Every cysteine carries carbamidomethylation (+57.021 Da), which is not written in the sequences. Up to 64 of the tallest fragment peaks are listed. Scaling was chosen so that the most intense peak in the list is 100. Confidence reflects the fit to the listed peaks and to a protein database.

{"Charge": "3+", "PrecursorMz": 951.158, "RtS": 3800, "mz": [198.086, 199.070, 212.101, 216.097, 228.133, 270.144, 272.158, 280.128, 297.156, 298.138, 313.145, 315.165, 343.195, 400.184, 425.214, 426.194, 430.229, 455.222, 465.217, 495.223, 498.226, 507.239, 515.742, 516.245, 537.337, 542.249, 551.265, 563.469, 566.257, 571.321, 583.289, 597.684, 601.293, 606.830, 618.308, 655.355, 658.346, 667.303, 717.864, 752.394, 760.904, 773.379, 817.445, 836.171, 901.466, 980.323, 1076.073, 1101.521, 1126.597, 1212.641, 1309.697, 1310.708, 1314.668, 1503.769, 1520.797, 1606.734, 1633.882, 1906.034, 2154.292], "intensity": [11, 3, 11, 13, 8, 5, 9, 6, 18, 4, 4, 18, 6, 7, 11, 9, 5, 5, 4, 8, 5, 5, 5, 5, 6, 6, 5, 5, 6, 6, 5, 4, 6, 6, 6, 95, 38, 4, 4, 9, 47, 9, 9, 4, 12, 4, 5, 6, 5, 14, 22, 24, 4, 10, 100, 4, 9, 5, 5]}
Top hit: QSVQSATSSATAVIPNPPTIKDSPAVER, 90%
Mods: none; Formula: C121H203N35O44; Monoisotopic mass: 2850.4723 Da; Intensity explained: 80%; Source protein: Uncharacterized protein (NITMOv2_3625, A0A0K2GHC7); Location: 19-46; Order taken from the database: Q1-S2, Q4-A6, T7-V13, P15-N16, P18-I20, P24-R28
Labelled peaks: 198.09 b2-H2O; 199.07 b2-NH3; 212.10 internal-PN; 216.10 b2; 228.13 internal-VQ; 272.16 internal-TAV; 297.16 b3-H2O; 298.14 b3-NH3; 315.17 b3; 343.20 internal-ATAV; 425.21 b4-H2O; 426.19 b4-NH3; 537.34 internal-PPTIK; 571.32 y5; 583.29 b6-H2O; 601.29 b6; 606.83 y11 2+; 655.36 y12 2+; 658.35 y6; 752.39 y14-NH3 2+; 760.90 y14 2+; 773.38 y7; 817.45 y15 2+; 901.47 y8; 1101.52 b12-H2O; 1212.64 y11; 1309.70 y12; 1310.71 y12 iso1; 1503.77 y14-NH3; 1520.80 y14; 1633.88 y15

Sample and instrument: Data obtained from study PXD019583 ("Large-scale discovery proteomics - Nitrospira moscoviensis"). The sample under study is from Nitrospira moscoviensis. Sample conditions: run type: fraction series; strain: M-1; genome: NZ_CP011801.1; material: cells; medium: NOB mineral salts medium with nitrite; setting: membrane bioreactor, steady state; extract: soluble protein fraction, high pH reversed-phase fractionated; fraction: high pH fraction 5. Enzyme used for proteolysis: trypsin. Recorded on Q Exactive.